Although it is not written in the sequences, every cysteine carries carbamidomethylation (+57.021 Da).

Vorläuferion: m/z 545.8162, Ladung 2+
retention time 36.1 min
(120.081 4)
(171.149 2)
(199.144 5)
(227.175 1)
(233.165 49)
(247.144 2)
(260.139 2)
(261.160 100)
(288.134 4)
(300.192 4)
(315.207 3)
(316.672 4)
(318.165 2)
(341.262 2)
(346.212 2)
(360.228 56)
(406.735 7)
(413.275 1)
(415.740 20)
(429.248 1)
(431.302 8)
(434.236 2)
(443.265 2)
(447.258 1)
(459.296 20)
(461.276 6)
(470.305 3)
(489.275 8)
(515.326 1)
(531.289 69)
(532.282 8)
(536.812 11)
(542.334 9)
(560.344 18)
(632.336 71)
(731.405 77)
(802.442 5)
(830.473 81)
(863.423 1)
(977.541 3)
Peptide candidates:
1) LFVVTPGTTR [99%]
Formula: C50H83N13O14
Calculated monoisotopic mass: 1089.6182 Da
Bond coverage: 6 of 9
Assigned peaks: y4 434.236, y5 531.289, y6 632.336, y6++ 316.672, y7 731.405, y8 830.473, y8++ 415.740, y9 977.541, y9++ 489.275, b2 261.160, b3 360.228, b4 459.296, b5 560.344, y8-H2O++ 406.735, b5-H2O 542.334, a2 233.165, a4 431.302, precursor-H2O++ 536.812, int VV-CO 171.149, int VV 199.144, int FV 247.144, int VVT 300.192, int FVV 346.212, int FVVT 447.258, imm(F) 120.081

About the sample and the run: Conditions of this sample: run type: standard. Fragmentation | HCD. Source: synthetic peptides.